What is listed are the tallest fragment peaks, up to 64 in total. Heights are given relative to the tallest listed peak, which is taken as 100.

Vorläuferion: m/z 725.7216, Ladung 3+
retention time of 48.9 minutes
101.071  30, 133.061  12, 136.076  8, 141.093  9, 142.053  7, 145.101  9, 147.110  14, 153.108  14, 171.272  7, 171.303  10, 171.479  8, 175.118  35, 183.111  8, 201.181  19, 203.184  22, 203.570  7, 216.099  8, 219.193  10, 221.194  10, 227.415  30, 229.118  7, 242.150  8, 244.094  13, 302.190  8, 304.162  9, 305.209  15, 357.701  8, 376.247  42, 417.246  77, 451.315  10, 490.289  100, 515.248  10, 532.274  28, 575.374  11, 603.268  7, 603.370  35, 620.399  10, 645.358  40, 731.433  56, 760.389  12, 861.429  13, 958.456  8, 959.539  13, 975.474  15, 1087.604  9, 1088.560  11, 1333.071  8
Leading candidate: (itraq8)-ANLQIDQLNTDLN(deam)LER [99%]
Molecular formula: C85[13C]7H155N26[15N]O33 | Calculated mass: 2174.1486 Da | Mass error: -2.6 ppm | Cleavages seen: 14 of 15 | Precursor neutral mass: 2174.143 Da | Order taken from the database: I5-D6
Peak assignments: 175.118 -> y1; 304.162 -> y2; 417.246 -> y3; 532.274 -> y4; 645.358 -> y5; 760.389 -> y6; 861.429 -> y7; 975.474 -> y8; 1088.560 -> y9; 376.247 -> b1; 490.289 -> b2; 603.370 -> b3; 731.433 -> b4; 959.539 -> b6; 1087.604 -> b7; 515.248 -> y4-NH3; 958.456 -> y8-NH3; 575.374 -> a3; 216.099 -> NT internal; 229.118 -> ID internal; 242.150 -> LQ internal; 244.094 -> DQ internal; 101.071 -> Q immonium

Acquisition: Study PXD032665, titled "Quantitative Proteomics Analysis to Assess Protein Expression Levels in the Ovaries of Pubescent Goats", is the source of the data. Sample origin: Capra hircus. Sample details: strain: Anhui white goat; material: ovary; itraq mix: prepubertal and pubertal ovaries. The sample was digested using trypsin. Measured on Q Exactive HF.